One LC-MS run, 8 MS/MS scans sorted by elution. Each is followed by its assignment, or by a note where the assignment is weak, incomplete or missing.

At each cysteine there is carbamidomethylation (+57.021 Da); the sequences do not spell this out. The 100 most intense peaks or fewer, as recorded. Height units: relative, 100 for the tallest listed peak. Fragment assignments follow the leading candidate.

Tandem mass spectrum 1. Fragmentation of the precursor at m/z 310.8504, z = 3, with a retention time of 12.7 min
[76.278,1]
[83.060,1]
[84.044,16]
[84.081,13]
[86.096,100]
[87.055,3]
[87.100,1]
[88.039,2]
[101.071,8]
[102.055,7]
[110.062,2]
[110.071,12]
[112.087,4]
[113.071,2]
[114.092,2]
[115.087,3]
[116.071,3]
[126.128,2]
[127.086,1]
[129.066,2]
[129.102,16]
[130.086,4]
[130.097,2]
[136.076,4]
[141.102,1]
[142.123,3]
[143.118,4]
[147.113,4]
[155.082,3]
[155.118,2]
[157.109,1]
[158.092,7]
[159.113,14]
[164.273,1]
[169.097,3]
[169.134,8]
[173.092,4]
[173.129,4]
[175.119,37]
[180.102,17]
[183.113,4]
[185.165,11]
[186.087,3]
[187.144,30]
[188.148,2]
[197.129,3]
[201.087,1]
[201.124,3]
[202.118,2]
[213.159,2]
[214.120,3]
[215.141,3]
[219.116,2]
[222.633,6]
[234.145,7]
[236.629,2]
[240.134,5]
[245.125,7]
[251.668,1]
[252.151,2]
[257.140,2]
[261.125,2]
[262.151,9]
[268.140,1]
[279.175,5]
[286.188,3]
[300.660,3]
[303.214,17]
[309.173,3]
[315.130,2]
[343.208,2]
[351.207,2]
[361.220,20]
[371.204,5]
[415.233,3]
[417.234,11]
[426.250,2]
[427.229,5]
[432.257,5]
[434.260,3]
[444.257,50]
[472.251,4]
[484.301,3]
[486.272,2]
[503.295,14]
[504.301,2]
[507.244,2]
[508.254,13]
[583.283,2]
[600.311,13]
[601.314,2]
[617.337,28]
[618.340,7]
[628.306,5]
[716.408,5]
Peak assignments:
y1: 175.119
y2: 303.214
y3: 432.257
y4: 503.295
y4++: 252.151
y5: 617.337
y5++: 309.173
y6: 716.408
b2: 215.141
y1-H2O: 157.109
y1-NH3: 158.092
y2-NH3: 286.188
y3-NH3: 415.233
y4-NH3: 486.272
y5-NH3: 600.311
y5-NH3++: 300.660
b2-H2O: 197.129
a2: 187.144
int(AE-CO): 173.092
int(LV-CO): 185.165
int(NA): 186.087
int(AE): 201.087
int(LV): 213.159
int(VN): 214.120
int(NAE): 315.130
E-H2O immonium: 84.044
K-NH3 immonium: 84.081
L/I immonium: 86.096
N immonium: 87.055
E immonium: 102.055
R-NH3 immonium: 112.087
L/I immonium isotope: 87.100
a2 isotope: 188.148
y4 isotope: 504.301
y5-NH3 isotope: 601.314
y5 isotope: 618.340
Best candidate: TLVNAEKR
Reliability: confident

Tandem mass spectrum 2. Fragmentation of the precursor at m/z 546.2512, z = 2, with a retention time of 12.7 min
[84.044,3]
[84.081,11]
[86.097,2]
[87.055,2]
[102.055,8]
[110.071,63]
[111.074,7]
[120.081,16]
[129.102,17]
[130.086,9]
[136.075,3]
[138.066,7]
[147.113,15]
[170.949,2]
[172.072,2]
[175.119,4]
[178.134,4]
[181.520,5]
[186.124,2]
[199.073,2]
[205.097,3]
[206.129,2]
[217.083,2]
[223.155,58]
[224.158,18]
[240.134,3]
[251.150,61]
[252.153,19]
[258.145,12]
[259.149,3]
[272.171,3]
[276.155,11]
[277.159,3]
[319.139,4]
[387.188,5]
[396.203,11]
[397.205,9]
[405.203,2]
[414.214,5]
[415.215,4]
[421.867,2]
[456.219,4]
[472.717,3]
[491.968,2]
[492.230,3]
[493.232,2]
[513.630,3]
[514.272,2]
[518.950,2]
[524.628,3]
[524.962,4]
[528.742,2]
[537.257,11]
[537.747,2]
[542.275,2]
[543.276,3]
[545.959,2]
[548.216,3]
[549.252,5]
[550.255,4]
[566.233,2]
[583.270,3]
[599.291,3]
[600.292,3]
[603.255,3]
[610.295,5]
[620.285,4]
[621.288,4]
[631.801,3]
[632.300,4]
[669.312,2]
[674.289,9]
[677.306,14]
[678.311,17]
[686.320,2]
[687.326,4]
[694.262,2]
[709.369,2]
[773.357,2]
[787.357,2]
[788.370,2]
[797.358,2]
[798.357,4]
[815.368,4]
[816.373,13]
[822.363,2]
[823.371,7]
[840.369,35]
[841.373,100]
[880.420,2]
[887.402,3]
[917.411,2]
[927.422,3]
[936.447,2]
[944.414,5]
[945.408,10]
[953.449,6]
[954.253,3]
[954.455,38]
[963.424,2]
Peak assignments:
y1: 147.113
y4: 456.219
y5: 603.255
y6: 674.289
y7: 773.357
y7++: 387.188
y8: 887.402
y9: 944.414
y9++: 472.717
b2: 205.097
b3: 319.139
y1-H2O: 129.102
y1-NH3: 130.086
y6-CH4SO: 610.295
y9-CH4SO: 880.420
K-NH3 immonium: 84.081
N immonium: 87.055
H immonium: 110.071
F immonium: 120.081
H immonium isotope: 111.074
Best candidate: FGNVAM(+15.99)HGDK
Reliability: confident
Probably mixed in: HLYGAGSEEK (2+), giving b2 251.150, y2 276.155, b3 414.214, y4 492.230, b5 542.275, y5 549.252, b6 599.291, y6 620.285, y7 677.306, b7 686.320, b8 815.368, y8 840.369, y9 953.449

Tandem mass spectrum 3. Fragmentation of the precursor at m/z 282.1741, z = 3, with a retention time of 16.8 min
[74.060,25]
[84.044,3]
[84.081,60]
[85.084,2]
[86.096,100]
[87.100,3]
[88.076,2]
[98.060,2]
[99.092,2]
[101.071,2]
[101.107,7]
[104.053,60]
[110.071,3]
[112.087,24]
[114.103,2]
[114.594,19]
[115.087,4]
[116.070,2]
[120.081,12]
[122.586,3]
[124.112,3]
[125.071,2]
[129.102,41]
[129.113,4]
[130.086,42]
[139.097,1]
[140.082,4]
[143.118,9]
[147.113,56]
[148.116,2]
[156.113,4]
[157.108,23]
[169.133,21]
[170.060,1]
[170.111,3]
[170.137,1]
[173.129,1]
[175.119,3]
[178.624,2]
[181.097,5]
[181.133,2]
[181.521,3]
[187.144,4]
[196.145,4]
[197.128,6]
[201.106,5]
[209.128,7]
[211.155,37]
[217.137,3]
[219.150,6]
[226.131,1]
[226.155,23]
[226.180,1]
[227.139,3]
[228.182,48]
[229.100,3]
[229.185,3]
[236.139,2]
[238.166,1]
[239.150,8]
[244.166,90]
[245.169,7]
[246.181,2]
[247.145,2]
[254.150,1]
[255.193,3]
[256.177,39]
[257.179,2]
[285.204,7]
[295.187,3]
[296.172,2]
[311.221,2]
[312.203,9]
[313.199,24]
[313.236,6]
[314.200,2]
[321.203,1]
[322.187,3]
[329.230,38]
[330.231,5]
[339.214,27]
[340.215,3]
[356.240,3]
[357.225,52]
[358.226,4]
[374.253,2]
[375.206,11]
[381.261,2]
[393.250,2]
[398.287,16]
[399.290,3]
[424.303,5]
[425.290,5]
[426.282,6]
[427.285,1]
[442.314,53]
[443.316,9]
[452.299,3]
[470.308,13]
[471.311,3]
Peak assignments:
y1: 147.113
y1++: 74.060
y2: 244.166
y2++: 122.586
y3: 375.206
b2: 256.177
b3: 357.225
b4: 470.308
y1-H2O: 129.102
y1-NH3: 130.086
y2-H2O: 226.155
y2-NH3: 227.139
y4-NH3++: 236.139
b2-H2O: 238.166
b2-NH3: 239.150
b2-NH3++: 120.081
b3-H2O: 339.214
b3-H2O++: 170.111
b4-H2O: 452.299
a1: 129.113
a2: 228.182
a3: 329.230
a4: 442.314
int(MP-CO): 201.106
int(MP): 229.100
K-NH3 immonium: 84.081
L/I immonium: 86.096
K immonium: 101.107
M immonium: 104.053
R-NH3 immonium: 112.087
K-NH3 immonium isotope: 85.084
L/I immonium isotope: 87.100
y1 isotope: 148.116
a2 isotope: 229.185
y2 isotope: 245.169
b2 isotope: 257.179
a3 isotope: 330.231
b3-H2O isotope: 340.215
b3 isotope: 358.226
a4 isotope: 443.316
b4 isotope: 471.311
Best candidate: RVTIMPK
Reliability: likely
Not ruled out: RVTLMPK (unlikely)
I/L variants: identical fragment masses.

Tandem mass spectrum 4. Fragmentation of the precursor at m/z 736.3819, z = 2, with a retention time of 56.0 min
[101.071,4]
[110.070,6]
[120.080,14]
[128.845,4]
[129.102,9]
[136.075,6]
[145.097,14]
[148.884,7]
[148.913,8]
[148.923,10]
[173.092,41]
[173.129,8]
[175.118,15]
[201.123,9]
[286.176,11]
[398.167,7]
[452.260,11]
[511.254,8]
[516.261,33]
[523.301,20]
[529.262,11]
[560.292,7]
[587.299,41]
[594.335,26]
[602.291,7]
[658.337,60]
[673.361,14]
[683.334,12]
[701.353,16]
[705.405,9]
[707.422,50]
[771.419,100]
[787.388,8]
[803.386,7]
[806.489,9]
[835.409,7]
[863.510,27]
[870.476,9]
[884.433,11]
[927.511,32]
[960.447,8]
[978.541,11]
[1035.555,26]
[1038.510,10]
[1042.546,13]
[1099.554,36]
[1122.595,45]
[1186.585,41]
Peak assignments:
y1: 175.118
y4: 516.261
y5: 587.299
y6: 658.337
y7: 771.419
y8: 870.476
y9: 927.511
y10: 1042.546
y11: 1099.554
y12: 1186.585
b2: 173.092
b3: 286.176
b7: 602.291
b8: 701.353
y4-CH4SO: 452.260
y5-CH4SO: 523.301
y6-CH4SO: 594.335
y7-CH4SO: 707.422
y8-CH4SO: 806.489
y9-CH4SO: 863.510
y10-CH4SO: 978.541
y12-CH4SO: 1122.595
b8-H2O: 683.334
b12-H2O: 1035.555
a2: 145.097
int(LS-CO): 173.129
int(LS): 201.123
Best candidate: TALSGDGVLAAPM(+15.99)PR
Reliability: confident

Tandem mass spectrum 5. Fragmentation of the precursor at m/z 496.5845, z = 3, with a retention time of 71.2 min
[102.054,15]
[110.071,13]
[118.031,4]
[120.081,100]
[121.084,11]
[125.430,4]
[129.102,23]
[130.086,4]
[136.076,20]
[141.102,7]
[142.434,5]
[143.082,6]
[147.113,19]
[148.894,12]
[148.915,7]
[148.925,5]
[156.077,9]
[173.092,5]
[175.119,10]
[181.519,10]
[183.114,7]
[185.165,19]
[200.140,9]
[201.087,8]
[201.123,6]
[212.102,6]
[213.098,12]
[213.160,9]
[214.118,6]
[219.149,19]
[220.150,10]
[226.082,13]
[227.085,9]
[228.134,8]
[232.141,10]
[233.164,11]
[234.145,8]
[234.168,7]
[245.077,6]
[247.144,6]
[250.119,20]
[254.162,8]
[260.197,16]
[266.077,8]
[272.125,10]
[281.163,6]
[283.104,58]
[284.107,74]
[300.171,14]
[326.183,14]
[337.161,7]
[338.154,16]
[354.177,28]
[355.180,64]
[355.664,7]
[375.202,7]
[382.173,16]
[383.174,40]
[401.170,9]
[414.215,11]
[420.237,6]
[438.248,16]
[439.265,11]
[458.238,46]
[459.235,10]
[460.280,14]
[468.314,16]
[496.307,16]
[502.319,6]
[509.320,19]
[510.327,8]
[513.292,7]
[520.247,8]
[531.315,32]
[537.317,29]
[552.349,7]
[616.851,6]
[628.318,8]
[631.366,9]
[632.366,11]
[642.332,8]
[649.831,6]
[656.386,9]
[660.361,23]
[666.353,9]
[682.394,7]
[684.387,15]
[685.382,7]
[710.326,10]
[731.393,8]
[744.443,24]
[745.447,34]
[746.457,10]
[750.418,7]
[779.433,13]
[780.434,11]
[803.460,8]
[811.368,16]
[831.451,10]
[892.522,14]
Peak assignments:
y1: 147.113
y2: 260.197
y4: 460.280
y5: 531.315
y6: 660.361
y7: 731.393
b2: 300.171
b3: 414.215
b4: 513.292
b5: 628.318
y1-H2O: 129.102
y1-NH3: 130.086
b7-NH3: 811.368
E immonium: 102.054
Best candidate: LWNVDEAEAAEIK
Reliability: probable
Probably mixed in: RPPSVFFINITHDPEGR (4+), giving y1 175.119, y2 232.141, b2 254.162, b4 438.248, y4 458.238, b5 537.317, b6 684.387, y6 710.326, b7 831.451

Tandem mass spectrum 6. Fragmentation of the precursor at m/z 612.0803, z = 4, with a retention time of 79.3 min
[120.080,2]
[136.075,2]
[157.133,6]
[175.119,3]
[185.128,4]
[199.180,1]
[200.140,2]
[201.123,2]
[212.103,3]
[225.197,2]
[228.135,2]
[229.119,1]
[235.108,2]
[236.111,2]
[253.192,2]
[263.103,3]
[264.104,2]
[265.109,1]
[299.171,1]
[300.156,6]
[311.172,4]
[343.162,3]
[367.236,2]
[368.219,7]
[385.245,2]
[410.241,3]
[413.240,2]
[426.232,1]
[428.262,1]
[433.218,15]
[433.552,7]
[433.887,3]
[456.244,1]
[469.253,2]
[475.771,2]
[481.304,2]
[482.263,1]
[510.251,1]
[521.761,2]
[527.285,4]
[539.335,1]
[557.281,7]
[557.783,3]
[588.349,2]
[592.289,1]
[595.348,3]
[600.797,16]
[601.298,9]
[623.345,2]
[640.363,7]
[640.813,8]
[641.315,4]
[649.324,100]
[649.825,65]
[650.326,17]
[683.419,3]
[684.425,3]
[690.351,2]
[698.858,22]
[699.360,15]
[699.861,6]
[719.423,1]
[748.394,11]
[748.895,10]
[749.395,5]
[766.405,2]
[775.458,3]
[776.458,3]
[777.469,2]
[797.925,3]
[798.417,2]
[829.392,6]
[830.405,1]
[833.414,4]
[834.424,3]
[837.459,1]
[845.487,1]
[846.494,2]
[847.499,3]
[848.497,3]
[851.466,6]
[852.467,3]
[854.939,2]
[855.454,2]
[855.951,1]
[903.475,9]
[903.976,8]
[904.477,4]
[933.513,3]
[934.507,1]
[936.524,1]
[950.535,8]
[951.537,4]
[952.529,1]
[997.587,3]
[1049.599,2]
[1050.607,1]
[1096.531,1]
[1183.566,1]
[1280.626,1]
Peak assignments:
y1: 175.119
y7: 829.392
y9++: 521.761
y10++: 557.281
y11++: 600.797
y12++: 649.324
y12+++: 433.218
y13++: 698.858
y14++: 748.394
y15++: 797.925
y16++: 854.939
y17++: 903.475
b2: 185.128
b3: 300.156
b4: 413.240
b5: 527.285
b6: 640.363
b8: 851.466
b9: 950.535
b10: 1049.599
y10-NH3: 1096.531
y11-NH3: 1183.566
y11-NH3++: 592.289
y12-NH3++: 640.813
y13-NH3++: 690.351
b5-NH3: 510.251
b6-NH3: 623.345
b9-NH3: 933.513
a2: 157.133
a4: 385.245
int(IN-CO): 200.140
int(LD-CO): 201.123
int(PN): 212.103
int(IN): 228.135
int(LD): 229.119
int(PNV): 311.172
int(DIN): 343.162
int(PNVV): 410.241
int(LDIN): 456.244
int(PSAGR): 469.253
y12+++ isotope: 433.552
y12+++ 2nd isotope: 433.887
y10++ isotope: 557.783
y11++ isotope: 601.298
y12-NH3++ isotope: 641.315
y12++ isotope: 649.825
y12++ 2nd isotope: 650.326
y13++ isotope: 699.360
y13++ 2nd isotope: 699.861
y14++ isotope: 748.895
y14++ 2nd isotope: 749.395
b8 isotope: 852.467
y17++ isotope: 903.976
y17++ 2nd isotope: 904.477
b9 isotope: 951.537
b10 isotope: 1050.607
Best candidate: ALDINLPNVVVPSAGRPSNNQNR
Reliability: confident

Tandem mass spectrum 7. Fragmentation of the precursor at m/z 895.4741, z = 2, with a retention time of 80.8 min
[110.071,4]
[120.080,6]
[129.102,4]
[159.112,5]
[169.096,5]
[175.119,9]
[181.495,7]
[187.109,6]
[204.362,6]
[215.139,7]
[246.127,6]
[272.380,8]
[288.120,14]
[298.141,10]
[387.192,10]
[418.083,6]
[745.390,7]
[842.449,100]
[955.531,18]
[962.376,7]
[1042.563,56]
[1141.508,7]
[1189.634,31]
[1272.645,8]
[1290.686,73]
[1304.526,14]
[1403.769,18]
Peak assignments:
y1: 175.119
y7: 745.390
y8: 842.449
y9: 955.531
y10: 1042.563
y11: 1189.634
y12: 1290.686
y13: 1403.769
b2: 187.109
b4: 387.192
b2-H2O: 169.096
b3-H2O: 298.141
a2: 159.112
int(IT): 215.139
int(SEA): 288.120
F immonium: 120.080
Best candidate: VSEAITFSLPGQQGLSR
Reliability: confident

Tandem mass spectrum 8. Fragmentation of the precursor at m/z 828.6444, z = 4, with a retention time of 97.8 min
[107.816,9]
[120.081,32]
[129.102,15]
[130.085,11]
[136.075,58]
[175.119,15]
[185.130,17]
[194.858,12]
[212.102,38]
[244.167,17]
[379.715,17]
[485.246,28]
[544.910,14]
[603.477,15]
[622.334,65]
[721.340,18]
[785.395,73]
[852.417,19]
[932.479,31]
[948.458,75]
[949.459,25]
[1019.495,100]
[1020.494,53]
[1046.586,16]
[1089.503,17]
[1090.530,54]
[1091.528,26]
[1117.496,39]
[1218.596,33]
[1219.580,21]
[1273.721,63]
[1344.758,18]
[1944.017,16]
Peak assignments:
y1: 175.119
y5: 622.334
y6: 785.395
y7: 948.458
y8: 1019.495
y9: 1090.530
y10: 1218.596
b2: 185.130
b11: 1117.496
a11: 1089.503
int(NP): 212.102
Y immonium: 136.075
y7 isotope: 949.459
y8 isotope: 1020.494
y9 isotope: 1091.528
Best candidate: LAGQVNSEM(+15.99)GNPNLGTALYM(+15.99)QAAYYGNYIR
Reliability: probable

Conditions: The biological material was derived from Toxoplasma gondii ME49. Experimental condition: strain: ME49; extract: in-gel tryptic digest. Digestion was done with trypsin. The data come from Orbitrap Eclipse.